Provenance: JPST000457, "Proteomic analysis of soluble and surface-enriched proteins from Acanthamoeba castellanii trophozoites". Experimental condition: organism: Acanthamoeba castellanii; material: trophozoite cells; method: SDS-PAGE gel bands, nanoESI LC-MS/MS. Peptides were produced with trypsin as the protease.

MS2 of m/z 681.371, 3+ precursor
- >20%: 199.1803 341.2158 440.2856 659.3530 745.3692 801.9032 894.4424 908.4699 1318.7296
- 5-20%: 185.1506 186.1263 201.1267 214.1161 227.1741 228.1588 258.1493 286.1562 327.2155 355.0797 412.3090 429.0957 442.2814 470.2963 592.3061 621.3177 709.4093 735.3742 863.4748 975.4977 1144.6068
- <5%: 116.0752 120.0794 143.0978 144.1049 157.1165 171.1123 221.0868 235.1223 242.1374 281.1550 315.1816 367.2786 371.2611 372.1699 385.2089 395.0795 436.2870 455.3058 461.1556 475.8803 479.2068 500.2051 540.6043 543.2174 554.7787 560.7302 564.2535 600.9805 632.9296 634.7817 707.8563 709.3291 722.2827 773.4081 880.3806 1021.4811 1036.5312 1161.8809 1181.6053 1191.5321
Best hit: none found